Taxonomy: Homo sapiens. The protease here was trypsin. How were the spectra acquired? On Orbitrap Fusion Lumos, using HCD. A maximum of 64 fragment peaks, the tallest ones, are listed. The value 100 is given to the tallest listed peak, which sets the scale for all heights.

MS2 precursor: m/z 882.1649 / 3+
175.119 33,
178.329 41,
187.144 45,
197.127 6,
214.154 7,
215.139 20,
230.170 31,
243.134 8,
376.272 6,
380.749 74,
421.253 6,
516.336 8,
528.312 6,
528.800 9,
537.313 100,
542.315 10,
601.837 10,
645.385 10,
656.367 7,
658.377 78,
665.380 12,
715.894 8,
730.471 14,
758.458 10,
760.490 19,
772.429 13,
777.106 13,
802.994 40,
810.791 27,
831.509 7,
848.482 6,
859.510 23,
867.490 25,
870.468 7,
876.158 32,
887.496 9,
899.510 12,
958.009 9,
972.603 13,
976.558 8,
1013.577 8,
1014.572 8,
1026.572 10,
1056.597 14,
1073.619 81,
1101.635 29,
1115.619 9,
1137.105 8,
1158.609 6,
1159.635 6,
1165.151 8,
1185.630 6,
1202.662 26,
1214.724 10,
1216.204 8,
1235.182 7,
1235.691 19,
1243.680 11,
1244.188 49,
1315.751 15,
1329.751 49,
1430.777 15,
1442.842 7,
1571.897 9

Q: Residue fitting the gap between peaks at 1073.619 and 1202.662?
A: The spacing comes out at 129.043. That corresponds to glutamate (E), residue mass 129.043.

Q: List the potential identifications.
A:
- TLTGK[+229.1629]EIEIDIEPTDK[+229.1629]VER (99%)

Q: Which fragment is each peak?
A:
* 537.313 = y7^2
* 1073.619 = y7
* 658.377 = y9^2
* 380.749 = y4^2
* 1329.751 = b10
* 187.144 = a2
* 175.119 = y1
* 876.158 = prec-H2O^3
* 230.170 = tag ion
* 1101.635 = b8
* 810.791 = y17^3
* 1202.662 = y8
* 859.510 = b6
* 215.139 = b2
* 760.490 = y4
* 1235.691 = b18^2
* 1430.777 = y10
* 1315.751 = y9
* 730.471 = b5
* 1056.597 = y7-NH3
* 772.429 = y11^2
* 972.603 = b7
* 777.106 = y16^3
* 665.380 = b10^2
* 899.510 = internal-PTDK[+229.1629]VE
* 601.837 = y8^2
* 1214.724 = b9
* 542.315 = b8-H2O^2
* 528.800 = y7-NH3^2
* 1571.897 = b12
* 958.009 = y14^2
* 1165.151 = y16^2
* 715.894 = y10^2
* 243.134 = internal-EI
* 976.558 = y6
* 516.336 = internal-TGK[+229.1629]
* 656.367 = b10-H2O^2
* 1442.842 = b11
* 197.127 = b2-H2O
* 421.253 = b6-H2O^2
* 528.312 = y7-H2O^2
* 1185.630 = y8-NH3
* 848.482 = y18^3